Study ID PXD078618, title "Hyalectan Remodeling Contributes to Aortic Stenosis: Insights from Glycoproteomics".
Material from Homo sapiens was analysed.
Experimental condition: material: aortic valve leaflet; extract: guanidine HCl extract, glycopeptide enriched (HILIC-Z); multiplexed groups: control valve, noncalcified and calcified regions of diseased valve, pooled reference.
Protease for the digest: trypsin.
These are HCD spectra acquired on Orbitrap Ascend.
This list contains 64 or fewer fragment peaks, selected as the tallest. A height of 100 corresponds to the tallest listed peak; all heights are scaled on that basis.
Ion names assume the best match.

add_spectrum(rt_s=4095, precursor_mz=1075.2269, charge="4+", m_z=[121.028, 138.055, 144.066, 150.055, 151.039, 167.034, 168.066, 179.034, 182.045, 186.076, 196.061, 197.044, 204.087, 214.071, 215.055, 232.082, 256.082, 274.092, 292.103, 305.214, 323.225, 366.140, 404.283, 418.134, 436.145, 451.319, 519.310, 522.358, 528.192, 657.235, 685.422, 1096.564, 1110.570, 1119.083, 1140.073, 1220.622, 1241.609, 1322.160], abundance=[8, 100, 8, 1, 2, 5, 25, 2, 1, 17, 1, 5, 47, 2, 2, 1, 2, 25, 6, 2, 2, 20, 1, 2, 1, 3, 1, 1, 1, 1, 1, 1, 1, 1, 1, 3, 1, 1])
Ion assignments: y1 at 451.32 | y2 at 522.36 | y3 at 685.42 | b1 at 404.28 | b2 at 519.31 | HexNAc fragment at 138.06 | HexNAc fragment at 144.07 | HexNAc-2H2O at 168.07 | HexNAc-H2O at 186.08 | HexNAc at 204.09 | HexHexNAc at 366.14 | Hex2HexNAc at 528.19 | Y0(2+) at 1119.08 | Y1(2+) at 1220.62 | Y2(2+) at 1322.16 | intact tag at 305.21
Leading candidate: [TMTpro]-VDLEDFENNTAYAK[TMTpro], glycosylated (about 2061 Da of glycan, composition uncertain)
Probability correct: 0.90
Observed mass: 4296.878 Da